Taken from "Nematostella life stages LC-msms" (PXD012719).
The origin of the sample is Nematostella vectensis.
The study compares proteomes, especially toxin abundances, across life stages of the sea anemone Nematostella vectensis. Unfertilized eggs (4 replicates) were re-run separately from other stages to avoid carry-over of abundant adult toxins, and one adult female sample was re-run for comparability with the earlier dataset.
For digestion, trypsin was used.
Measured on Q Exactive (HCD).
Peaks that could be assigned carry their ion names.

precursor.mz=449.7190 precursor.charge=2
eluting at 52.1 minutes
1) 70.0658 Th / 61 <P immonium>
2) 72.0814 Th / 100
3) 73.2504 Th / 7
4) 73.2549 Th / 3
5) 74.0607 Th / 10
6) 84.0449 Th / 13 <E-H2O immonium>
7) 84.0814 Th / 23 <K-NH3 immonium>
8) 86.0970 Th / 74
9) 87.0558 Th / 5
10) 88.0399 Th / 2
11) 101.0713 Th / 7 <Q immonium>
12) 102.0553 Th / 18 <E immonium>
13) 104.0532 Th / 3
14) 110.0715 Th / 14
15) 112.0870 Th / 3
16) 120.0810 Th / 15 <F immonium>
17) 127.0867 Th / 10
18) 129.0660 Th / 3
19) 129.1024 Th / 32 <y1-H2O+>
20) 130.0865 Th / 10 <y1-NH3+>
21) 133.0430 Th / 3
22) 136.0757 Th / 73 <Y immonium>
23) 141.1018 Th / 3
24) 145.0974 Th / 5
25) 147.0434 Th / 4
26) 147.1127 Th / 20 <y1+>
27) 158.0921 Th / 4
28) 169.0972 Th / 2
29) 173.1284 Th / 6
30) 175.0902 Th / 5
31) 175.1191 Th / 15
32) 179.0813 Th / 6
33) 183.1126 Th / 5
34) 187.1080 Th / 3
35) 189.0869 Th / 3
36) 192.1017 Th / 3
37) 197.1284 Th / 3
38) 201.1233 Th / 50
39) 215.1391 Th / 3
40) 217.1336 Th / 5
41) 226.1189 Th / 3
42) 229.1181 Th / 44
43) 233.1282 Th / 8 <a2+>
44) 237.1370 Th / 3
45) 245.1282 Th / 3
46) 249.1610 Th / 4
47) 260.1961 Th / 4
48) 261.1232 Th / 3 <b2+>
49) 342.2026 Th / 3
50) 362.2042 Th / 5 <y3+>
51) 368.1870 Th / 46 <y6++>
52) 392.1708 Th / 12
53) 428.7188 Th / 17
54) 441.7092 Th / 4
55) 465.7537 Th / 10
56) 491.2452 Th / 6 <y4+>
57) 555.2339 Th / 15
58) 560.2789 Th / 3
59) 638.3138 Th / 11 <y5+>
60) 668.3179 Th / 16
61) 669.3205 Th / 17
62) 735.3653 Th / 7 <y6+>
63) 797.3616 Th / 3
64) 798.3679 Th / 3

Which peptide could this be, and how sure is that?
YPFESQK
Confidence in the match: 0.98